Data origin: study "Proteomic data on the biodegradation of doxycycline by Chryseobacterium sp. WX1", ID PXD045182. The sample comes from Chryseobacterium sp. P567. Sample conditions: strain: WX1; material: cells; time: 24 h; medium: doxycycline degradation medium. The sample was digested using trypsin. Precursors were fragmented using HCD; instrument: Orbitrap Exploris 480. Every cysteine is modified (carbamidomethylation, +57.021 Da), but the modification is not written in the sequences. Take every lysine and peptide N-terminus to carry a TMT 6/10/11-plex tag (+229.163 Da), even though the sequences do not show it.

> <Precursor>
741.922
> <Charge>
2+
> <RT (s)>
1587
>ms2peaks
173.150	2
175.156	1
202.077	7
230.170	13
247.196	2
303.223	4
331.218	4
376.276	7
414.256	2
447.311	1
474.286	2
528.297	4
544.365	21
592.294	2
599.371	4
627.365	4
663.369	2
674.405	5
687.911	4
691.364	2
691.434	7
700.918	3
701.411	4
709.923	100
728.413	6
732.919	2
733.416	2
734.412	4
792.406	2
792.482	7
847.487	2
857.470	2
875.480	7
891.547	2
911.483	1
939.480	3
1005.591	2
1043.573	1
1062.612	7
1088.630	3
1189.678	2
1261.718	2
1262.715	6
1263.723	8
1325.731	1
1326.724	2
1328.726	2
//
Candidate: TM[Oxidation]NVTFPAK (confidence 99%)
Mods: oxidation on M2
Molecular formula: C61[13C]8H113N13[15N]2O18S
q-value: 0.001
Neutral mass: 1481.829 Da
Explained peaks: 230.170 [whole tag], 303.223 [a1], 331.218 [b1], 376.276 [y1], 414.256 [b2-CH4SO], 447.311 [y2], 528.297 [b3-CH4SO], 544.365 [y3], 592.294 [b3], 627.365 [b4-CH4SO], 663.369 [a4], 674.405 [y4-NH3], 691.364 [b4], 691.434 [y4], 709.923 [precursor-CH4SO^2], 728.413 [b5-CH4SO], 732.919 [precursor-H2O^2], 733.416 [precursor-NH3^2], 792.406 [b5], 792.482 [y5], 875.480 [b6-CH4SO], 891.547 [y6], 911.483 [a6], 939.480 [b6], 1005.591 [y7], 1043.573 [b8-CH4SO], 1088.630 [y8-CH4SO]